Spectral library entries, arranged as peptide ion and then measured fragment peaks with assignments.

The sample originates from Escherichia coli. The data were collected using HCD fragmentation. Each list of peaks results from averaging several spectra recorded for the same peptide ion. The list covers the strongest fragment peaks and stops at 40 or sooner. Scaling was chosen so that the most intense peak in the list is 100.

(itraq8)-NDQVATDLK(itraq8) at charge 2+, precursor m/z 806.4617
  136.077 -> 10
  139.087 -> 14
  141.094 -> 11
  141.103 -> 13
  143.101 -> 28
  143.111 -> 7
  145.101 -> 39
  145.111 -> 16
  147.109 -> 32
  149.117 -> 20
  158.082 -> 8
  161.112 -> 8
  162.096 -> 7
  163.099 -> 23
  163.112 -> 10
  165.118 -> 13
  166.103 -> 38
  175.120 -> 7
  188.111 -> 11
  201.184 -> 100
  203.185 -> 23
  205.191 -> 29
  219.195 -> 77
  221.195 -> 17
  223.203 -> 21
  305.211 -> 27 <cleaved tag>
  323.221 -> 10
  419.255 -> 33 <b1+>
  451.318 -> 50 <y1+>
  530.339 -> 12
  534.284 -> 67 <b2+>
  564.404 -> 40 <y2+>
  662.342 -> 46 <b3+>
  733.415 -> 8 <a4+>
  761.409 -> 31 <b4+>
  797.951 -> 7 <precursor-NH3++>
  832.440 -> 18 <b5+>
  851.509 -> 12 <y5+>
  1048.525 -> 28 <b7+>
  1307.714 -> 41
Chance of being right: 99%

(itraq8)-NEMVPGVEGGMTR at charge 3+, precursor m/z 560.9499
  102.056 -> 13 <immonium E>
  104.054 -> 47 <immonium M>
  110.073 -> 33
  127.088 -> 14 <int PG-CO>
  139.088 -> 9
  143.101 -> 10
  145.102 -> 12
  147.110 -> 11
  149.118 -> 8
  153.110 -> 10
  155.083 -> 58 <int PG>
  157.099 -> 8 <int GV>
  158.094 -> 10 <y1-NH3+>
  166.103 -> 10
  175.121 -> 32 <y1+>
  201.185 -> 24
  205.192 -> 9
  219.195 -> 17
  226.157 -> 8
  254.152 -> 14 <int VPG>
  259.142 -> 9 <y2-NH3+>
  305.212 -> 13 <cleaved tag>
  323.223 -> 12
  376.250 -> 25
  419.253 -> 30
  440.282 -> 8
  447.288 -> 41
  452.226 -> 12 <y9++>
  520.305 -> 21 <a2+>
  521.253 -> 32 <y5+>
  548.300 -> 100 <b2+>
  650.298 -> 27 <y6+>
  651.354 -> 15 <a3+>
  679.343 -> 61 <b3+>
  705.378 -> 8
  749.368 -> 10 <y7+>
  778.411 -> 14 <b4+>
  806.390 -> 33 <y8+>
  818.465 -> 14
  903.444 -> 56 <y9+>
Chance of being right: 99%

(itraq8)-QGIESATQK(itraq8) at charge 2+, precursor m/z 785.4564
  139.088 -> 21
  141.094 -> 17
  141.104 -> 17
  143.101 -> 39
  145.101 -> 38
  145.111 -> 22
  147.110 -> 31
  149.117 -> 20
  157.098 -> 11
  161.112 -> 18
  163.099 -> 20
  163.112 -> 19
  165.119 -> 13
  166.103 -> 33
  175.120 -> 16
  188.112 -> 13
  201.185 -> 100
  203.185 -> 26
  205.192 -> 34
  219.195 -> 68
  221.196 -> 18
  223.203 -> 21
  303.196 -> 18
  305.211 -> 33 <cleaved tag>
  323.223 -> 10
  405.277 -> 11 <a1+>
  433.271 -> 63 <b1+>
  451.319 -> 51 <y1+>
  490.294 -> 28 <b2+>
  575.385 -> 12 <a3+>
  603.378 -> 21 <b3+>
  680.426 -> 11 <y3+>
  732.421 -> 21 <b4+>
  819.451 -> 13 <b5+>
  890.493 -> 12 <b6+>
  1137.636 -> 19 <y8+>
  1247.698 -> 10
  1248.684 -> 17
  1265.706 -> 38
  1267.693 -> 16
Chance of being right: 99%

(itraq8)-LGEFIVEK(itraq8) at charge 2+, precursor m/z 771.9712
  110.072 -> 6
  139.087 -> 7
  141.094 -> 6
  141.104 -> 7
  143.100 -> 11
  145.101 -> 13
  145.110 -> 6
  147.109 -> 11
  149.117 -> 9
  161.111 -> 5
  163.098 -> 7
  163.112 -> 8
  166.102 -> 15
  201.184 -> 33
  203.184 -> 10
  205.191 -> 14
  215.124 -> 52
  216.108 -> 20
  219.194 -> 22
  221.196 -> 7
  223.202 -> 9
  228.100 -> 42
  259.094 -> 13
  305.210 -> 15 <cleaved tag>
  390.302 -> 6 <a1+>
  406.277 -> 42
  418.295 -> 22 <b1+>
  451.317 -> 21 <y1+>
  461.301 -> 5
  475.316 -> 5 <b2+>
  510.307 -> 100
  574.390 -> 7
  580.358 -> 8 <y2+>
  604.358 -> 11 <b3+>
  614.337 -> 51
  751.428 -> 14 <b4+>
  864.508 -> 11 <b5+>
  963.592 -> 6
  1125.647 -> 8 <y7+>
  1238.733 -> 17
Chance of being right: 99%

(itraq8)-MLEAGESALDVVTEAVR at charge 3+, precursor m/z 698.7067
  102.056 -> 79 <immonium E>
  110.072 -> 28
  136.077 -> 40
  159.092 -> 28
  166.102 -> 42
  175.120 -> 87 <y1+>
  187.072 -> 36 <int GE>
  199.072 -> 28
  201.184 -> 45
  219.194 -> 37
  256.094 -> 37
  259.094 -> 100
  261.101 -> 32
  305.210 -> 35 <cleaved tag>
  345.226 -> 36 <y3+>
  384.168 -> 24
  385.172 -> 41
  397.172 -> 62
  404.280 -> 28
  436.253 -> 83 <b1+>
  451.318 -> 53
  474.270 -> 26 <y4+>
  475.323 -> 25
  549.339 -> 44 <b2+>
  575.318 -> 95 <y5+>
  674.389 -> 89 <y6+>
  678.381 -> 87 <b3+>
  749.421 -> 50 <b4+>
  773.458 -> 62 <y7+>
  792.423 -> 53
  806.442 -> 40 <b5+>
  831.488 -> 23
  888.483 -> 89 <y8+>
  905.503 -> 43
  935.482 -> 37 <b6+>
  1001.567 -> 37 <y9+>
  1004.504 -> 36 <b7-H2O+>
  1022.514 -> 29 <b7+>
  1076.537 -> 25
  1093.553 -> 25 <b8+>
Chance of being right: 99%